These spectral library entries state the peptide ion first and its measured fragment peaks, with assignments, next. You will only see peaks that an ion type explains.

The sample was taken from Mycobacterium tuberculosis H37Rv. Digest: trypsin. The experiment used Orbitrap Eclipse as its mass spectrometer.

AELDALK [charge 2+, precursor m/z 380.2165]
-----
1. 129.102 48 y1-H2O
2. 130.087 23 y1-NH3
3. 147.113 50 y1
4. 173.092 100 a2
5. 201.087 38 b2
6. 260.197 32 y2
7. 331.234 30 y3
8. 371.208 36 precursor-H2O^2+
9. 446.266 51 y4
10. 559.347 65 y5
-----
Certainty: almost certain

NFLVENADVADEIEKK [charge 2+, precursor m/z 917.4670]
-----
1. 120.081 32 imm F
2. 129.102 44 y1-H2O
3. 185.165 13 int(LV-CO)
4. 186.087 22 int(NA)
5. 213.160 12 int(LV)
6. 234.124 100 a2
7. 262.119 58 b2
8. 275.209 16 y2
9. 375.204 97 b3
10. 386.241 14 y3-H2O
11. 457.255 28 y8-H2O^2+
12. 646.376 14 y5
13. 761.415 15 y6
14. 832.444 20 y7
15. 931.515 13 y8
16. 1046.537 14 y9
17. 1117.578 14 y10
18. 1231.627 14 y11
19. 1360.656 18 y12
20. 1459.723 15 y13
-----
Certainty: almost certain

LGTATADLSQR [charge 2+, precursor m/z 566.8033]
-----
1. 143.118 13 a2
2. 145.097 10 int(TA-CO)
3. 171.113 19 b2
4. 173.092 8 int(TA)
5. 175.119 12 y1
6. 254.150 14 b3-H2O
7. 272.161 13 b3
8. 325.187 11 b4-H2O
9. 390.210 14 y3
10. 472.744 34 y9-H2O^2+
11. 485.286 20 y4-H2O
12. 501.254 14 y10-H2O^2+
13. 503.295 39 y4
14. 557.796 10 precursor-H2O^2+
15. 618.321 42 y5
16. 689.358 64 y6
17. 790.406 100 y7
18. 861.441 45 y8
19. 962.499 14 y9
20. 1019.512 32 y10
-----
Certainty: almost certain